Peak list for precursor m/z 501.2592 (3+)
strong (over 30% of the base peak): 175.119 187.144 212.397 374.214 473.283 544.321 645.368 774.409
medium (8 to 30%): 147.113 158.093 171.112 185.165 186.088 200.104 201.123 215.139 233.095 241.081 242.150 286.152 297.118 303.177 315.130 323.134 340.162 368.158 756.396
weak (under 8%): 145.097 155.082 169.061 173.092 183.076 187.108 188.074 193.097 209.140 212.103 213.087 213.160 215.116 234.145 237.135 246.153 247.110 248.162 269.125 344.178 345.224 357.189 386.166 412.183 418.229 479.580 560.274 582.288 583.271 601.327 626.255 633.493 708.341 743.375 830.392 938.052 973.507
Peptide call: TLEGQAQETAVAQR
Assignment confidence: 99%
Molecular formula: C61H104N20O24
Theoretical neutral mass: 1500.7532 Da
Precursor mass error: +1.7 ppm
Matched intensity: 68%
From protein: Protein AHNAK2 (AHNAK2, Q8IVF2)
Residues: 423-436
Neutral mass: 1500.756 Da
Order not shown by the fragments: T1-L2, G4-Q5, A6-Q7
Fragment ions: 145.097 is int. TA-CO, 155.082 is int. TA-H2O, 158.093 is y1-NH3, 171.112 is int. AV, 173.092 is int. TA, 175.119 is y1, 186.088 is int. GQ, 187.144 is a2, 200.104 is int. QA, 215.139 is b2, 242.150 is int. AVA, 286.152 is y2-NH3, 297.118 is int. EGQ-H2O, 303.177 is y2, 315.130 is int. EGQ, 344.178 is b3, 357.189 is y3-NH3, 374.214 is y3, 386.166 is int. EGQA, 473.283 is y4, 544.321 is y5, 582.288 is b6-H2O, 583.271 is b6-NH3, 645.368 is y6, 756.396 is y7-H2O, 774.409 is y7, 973.507 is y9

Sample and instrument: Derived from Homo sapiens. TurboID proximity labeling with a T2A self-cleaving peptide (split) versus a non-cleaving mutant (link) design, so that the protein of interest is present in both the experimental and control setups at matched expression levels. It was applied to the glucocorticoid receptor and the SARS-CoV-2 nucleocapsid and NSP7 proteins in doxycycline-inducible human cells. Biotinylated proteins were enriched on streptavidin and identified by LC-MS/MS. The sample: material: cells; extract: streptavidin pull-down of biotinylated proteins. enzyme=trypsin. Data were collected on Q Exactive HF. Fragments with a clear isotope pattern were recalculated as singly charged ions.